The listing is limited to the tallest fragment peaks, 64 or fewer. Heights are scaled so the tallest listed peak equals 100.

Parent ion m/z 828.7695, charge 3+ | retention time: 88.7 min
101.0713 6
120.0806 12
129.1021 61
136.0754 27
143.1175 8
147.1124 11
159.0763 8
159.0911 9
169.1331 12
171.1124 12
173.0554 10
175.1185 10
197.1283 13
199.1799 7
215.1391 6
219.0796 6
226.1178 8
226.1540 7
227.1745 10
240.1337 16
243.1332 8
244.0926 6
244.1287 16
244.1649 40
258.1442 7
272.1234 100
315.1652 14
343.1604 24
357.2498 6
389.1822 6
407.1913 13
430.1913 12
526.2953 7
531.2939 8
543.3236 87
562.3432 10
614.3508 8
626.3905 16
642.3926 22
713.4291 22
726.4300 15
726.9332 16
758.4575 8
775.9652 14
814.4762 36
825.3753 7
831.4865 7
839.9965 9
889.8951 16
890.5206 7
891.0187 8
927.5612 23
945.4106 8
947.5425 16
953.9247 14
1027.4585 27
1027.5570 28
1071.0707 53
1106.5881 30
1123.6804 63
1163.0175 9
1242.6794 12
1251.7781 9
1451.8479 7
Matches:
* GDVASC[Carbamidomethyl]NTQVAEKPVLTAVPGITR with an M+1 precursor 90%
Molecular formula: C105H179N31O36S
Theoretical neutral mass: 2482.2850 Da
Intensity explained: 69%
Measured neutral mass: 2483.287 Da (M+1 peak)
Assigned peaks:
  175.1185 y1
  543.3236 y5
  642.3926 y6
  713.4291 y7
  814.4762 y8
  927.5612 y9
  1123.6804 y11
  562.3432 y11^2
  1251.7781 y12
  626.3905 y12^2
  1451.8479 y14
  726.4300 y14^2
  775.9652 y15^2
  839.9965 y16^2
  890.5206 y17^2
  947.5425 y18^2
  1027.5570 y19^2
  1071.0707 y20^2
  1106.5881 y21^2
  173.0554 b2
  272.1234 b3
  343.1604 b4
  430.1913 b5
  526.2953 y5-NH3
  831.4865 y16-NH3^2
  244.1287 a3
  315.1652 a4
  143.1175 int VA-CO
  159.0763 int AS
  169.1331 int PV-CO
  171.1124 int VA
  197.1283 int PV
  215.1391 int LT
  226.1540 int KP
  240.1337 int EK-H2O
  258.1442 int EK
  101.0713 imm Q
  726.9332 y14^2 iso1
  891.0187 y17^2 iso1

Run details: In terms of species, the sample is from Homo sapiens. Sample conditions: method: strong cation exchange fractionation; extract: strong cation exchange peptide fraction; fraction: SCX fraction 4. The proteins were cleaved with trypsin. Precursors were fragmented using HCD.